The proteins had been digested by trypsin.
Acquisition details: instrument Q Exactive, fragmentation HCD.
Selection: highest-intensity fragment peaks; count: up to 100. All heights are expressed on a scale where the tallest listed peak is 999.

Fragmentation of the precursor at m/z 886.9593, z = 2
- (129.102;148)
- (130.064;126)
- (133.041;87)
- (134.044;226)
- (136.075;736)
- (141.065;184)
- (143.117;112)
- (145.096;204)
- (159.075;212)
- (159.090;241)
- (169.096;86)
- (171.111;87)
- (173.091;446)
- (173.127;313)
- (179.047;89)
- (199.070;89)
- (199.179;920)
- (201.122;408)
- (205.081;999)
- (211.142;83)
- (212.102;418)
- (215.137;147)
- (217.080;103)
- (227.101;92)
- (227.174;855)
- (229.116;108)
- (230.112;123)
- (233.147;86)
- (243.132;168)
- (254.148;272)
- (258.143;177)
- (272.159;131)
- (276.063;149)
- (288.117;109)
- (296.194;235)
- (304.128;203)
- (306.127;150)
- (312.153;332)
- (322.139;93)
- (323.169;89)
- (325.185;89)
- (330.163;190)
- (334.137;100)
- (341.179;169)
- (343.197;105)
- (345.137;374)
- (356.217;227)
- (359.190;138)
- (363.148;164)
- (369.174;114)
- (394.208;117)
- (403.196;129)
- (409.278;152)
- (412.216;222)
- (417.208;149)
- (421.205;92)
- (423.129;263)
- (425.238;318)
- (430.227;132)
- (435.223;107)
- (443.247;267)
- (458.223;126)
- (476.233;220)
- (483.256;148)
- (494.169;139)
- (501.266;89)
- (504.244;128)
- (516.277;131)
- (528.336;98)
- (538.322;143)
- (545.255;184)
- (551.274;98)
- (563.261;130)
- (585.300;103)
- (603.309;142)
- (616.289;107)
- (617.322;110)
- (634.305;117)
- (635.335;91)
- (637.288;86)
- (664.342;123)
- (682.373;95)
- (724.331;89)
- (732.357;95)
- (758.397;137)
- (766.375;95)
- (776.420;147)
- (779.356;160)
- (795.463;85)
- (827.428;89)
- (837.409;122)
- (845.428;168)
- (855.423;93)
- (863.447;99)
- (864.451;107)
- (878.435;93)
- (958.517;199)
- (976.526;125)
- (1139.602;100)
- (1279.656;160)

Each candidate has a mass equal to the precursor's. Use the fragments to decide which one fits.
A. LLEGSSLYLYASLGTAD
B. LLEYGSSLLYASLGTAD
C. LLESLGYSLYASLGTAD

LLESLGYSLYASLGTAD (C). b and y ion matches: 12 for A, 12 for B and 14 for C.

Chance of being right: 90%
Ion assignments: 205.081 (y2), 199.179 (a2), 227.174 (b2), 136.075 (imm Y), 173.091 (int(TA)), 212.102 (int(GTA-H2O)), 201.122 (int(SL)), 345.137 (y4-H2O), 312.153 (int(LES-H2O)), 425.238 (b4-H2O), 173.127 (int(SL-CO)), 254.148 (int(ASL-H2O)), 443.247 (b4), 356.217 (b3), 134.044 (y1), 476.233 (y5), 159.075 (int(AS)), 145.096 (int(TA-CO)), 304.128 (int(YAS-H2O)), 958.517 (b9-H2O), 330.163 (int(LES)), 545.255 (y6-H2O), 141.065 (int(AS-H2O)), 258.143 (int(SLG)), 243.132 (int(LE)), 845.428 (b8-H2O), 363.148 (y4), 1279.656 (b12-H2O), 779.356 (y8-H2O), 306.127 (y3), 215.137 (int(LE-CO)), 776.420 (b7), 538.322 (b5-H2O), 359.190 (int(SLGT)), 758.397 (b7-H2O), 272.159 (int(ASL)), 563.261 (y6), 458.223 (y5-H2O), 976.526 (b9), 230.112 (int(GTA)), 634.305 (y7), 143.117 (int(LG-CO)), 288.117 (y3-H2O), 435.223 (int(SLYA)), 616.289 (y7-H2O), 864.451 (b8 isotope), 343.197 (int(LGTA)), 217.080 (int(ES)), 1139.602 (b10), 863.447 (b8), 878.435 (p-NH3++), 322.139 (int(YAS)), 421.205 (int(SLGY)), 199.070 (int(ES-H2O)), 171.111 (int(LG))